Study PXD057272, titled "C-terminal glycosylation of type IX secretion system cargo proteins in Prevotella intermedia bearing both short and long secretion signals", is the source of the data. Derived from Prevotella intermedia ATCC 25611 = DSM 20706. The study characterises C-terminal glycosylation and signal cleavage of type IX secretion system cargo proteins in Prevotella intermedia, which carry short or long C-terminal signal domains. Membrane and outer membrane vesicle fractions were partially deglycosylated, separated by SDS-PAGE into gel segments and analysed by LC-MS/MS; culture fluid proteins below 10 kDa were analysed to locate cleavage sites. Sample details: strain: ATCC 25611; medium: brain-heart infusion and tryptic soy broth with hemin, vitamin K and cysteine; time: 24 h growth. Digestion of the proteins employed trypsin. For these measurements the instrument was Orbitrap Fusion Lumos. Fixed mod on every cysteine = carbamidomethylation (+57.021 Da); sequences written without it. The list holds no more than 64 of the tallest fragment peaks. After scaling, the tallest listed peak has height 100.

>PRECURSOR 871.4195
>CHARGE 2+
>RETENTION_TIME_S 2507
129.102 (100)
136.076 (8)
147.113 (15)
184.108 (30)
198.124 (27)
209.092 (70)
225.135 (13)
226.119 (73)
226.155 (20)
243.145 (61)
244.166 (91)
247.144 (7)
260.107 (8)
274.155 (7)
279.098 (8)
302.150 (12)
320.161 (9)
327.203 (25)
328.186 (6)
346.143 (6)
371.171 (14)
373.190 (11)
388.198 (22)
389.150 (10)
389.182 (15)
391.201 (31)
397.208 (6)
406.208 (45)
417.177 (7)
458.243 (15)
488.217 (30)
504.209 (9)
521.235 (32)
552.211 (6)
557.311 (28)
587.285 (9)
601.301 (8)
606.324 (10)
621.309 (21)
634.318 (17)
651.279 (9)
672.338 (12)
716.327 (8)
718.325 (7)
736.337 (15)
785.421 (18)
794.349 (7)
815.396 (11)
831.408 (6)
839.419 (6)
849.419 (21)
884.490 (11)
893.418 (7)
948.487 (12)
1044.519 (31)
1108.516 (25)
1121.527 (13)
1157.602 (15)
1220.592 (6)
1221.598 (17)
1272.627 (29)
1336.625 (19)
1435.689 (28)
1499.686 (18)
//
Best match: NKYDICVLDVMM[+15.9949]PK
Match confidence: firm, 98%
Could also be: none close
PTMs: oxidation on M12
Chemical formula: C75H124N18O23S3
Theoretical neutral mass: 1740.8249 Da
Cleavages seen: 12 of 13
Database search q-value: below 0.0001
Neutral mass: 1740.824 Da
Stretches of unproven order: N1-K2
Ions assigned:
147.11: y1
244.17: y2
391.20: y3
621.31: y5
736.34: y6
849.42: y7
948.49: y8
1108.52: y9
1221.60: y10
1336.63: y11
1499.69: y12
243.15: b2
406.21: b3
521.24: b4
634.32: b5
794.35: b6
893.42: b7
1121.53: b9
1220.59: b10
129.10: y1-18
226.16: y2-18
327.20: y3-64
373.19: y3-18
458.24: y4-64
557.31: y5-64
672.34: y6-64
718.33: y6-18
785.42: y7-64
831.41: y7-18
884.49: y8-64
1044.52: y9-64
1157.60: y10-64
1272.63: y11-64
1435.69: y12-64
225.14: b2-18
226.12: b2-17
388.20: b3-18
389.18: b3-17
504.21: b4-17
606.32: a5
839.42: precursor-64^2+
260.11: internal-CV
279.10: internal-YD
328.19: internal-VLD
346.14: internal-DVM
389.15: internal-DIC
488.22: internal-DICV
552.21: internal-YDIC
136.08: immonium Y